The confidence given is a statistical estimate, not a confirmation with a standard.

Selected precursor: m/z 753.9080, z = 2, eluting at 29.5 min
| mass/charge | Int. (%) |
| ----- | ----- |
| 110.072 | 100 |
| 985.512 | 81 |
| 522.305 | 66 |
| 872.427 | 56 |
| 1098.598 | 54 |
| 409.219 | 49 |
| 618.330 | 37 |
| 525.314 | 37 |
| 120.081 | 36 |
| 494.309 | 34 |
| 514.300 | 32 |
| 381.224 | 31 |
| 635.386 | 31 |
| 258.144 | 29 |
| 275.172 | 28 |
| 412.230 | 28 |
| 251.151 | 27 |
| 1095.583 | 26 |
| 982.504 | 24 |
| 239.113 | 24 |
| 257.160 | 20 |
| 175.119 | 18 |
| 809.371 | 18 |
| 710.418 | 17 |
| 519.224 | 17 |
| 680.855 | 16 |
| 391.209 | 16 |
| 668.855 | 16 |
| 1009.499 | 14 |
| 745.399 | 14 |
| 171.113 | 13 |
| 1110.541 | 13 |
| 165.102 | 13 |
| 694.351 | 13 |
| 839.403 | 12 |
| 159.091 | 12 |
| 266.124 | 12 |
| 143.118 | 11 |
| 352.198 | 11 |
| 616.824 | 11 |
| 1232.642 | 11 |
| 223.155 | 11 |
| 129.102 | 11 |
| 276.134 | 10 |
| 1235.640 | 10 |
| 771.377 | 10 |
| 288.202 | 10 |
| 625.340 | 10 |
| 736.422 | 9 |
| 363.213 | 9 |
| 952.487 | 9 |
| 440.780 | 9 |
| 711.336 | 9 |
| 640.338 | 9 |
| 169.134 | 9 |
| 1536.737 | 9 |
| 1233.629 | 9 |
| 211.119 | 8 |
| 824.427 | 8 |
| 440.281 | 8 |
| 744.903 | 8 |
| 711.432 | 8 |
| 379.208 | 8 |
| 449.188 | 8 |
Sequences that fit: {"GLTHIITMDLHQK": "65%", "GLTHLITMDLHQK": "35%"}
Mass alone cannot separate the I and L versions.
Ion assignments, assuming the first:
110.072 → imm. H
129.102 → y1-H2O
143.118 → a2
171.113 → b2
211.119 → internal TH-CO
223.155 → internal HI-CO
239.113 → internal TH
251.151 → internal HI
257.160 → y2-H2O
258.144 → y2-NH3
266.124 → internal HQ
275.172 → y2
352.198 → internal LTH
379.208 → internal LHQ
381.224 → a4
391.209 → b4-H2O
409.219 → b4
412.230 → y3
494.309 → a5
522.305 → b5
525.314 → y4
616.824 → b11++
618.330 → y10++
635.386 → b6
640.338 → y5
668.855 → y11++
680.855 → b12++
744.903 → prec-H2O++
745.399 → prec-NH3++
771.377 → y6
872.427 → y7
982.504 → b9
985.512 → y8
1095.583 → b10
1098.598 → y9
1232.642 → b11

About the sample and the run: Sample origin: Homo sapiens. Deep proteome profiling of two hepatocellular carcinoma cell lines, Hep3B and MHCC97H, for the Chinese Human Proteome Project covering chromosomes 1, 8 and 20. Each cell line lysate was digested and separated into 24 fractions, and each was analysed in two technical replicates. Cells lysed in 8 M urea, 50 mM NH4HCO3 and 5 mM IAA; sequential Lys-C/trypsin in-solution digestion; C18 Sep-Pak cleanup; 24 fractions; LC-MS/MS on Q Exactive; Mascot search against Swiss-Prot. Conditions of this sample: run type: fraction series; strain: Hep3B; material: cells; health: hepatocellular carcinoma; method: Q Exactive, data-dependent LC-MS/MS; fraction: fraction 15. MS/MS fragmentation: HCD.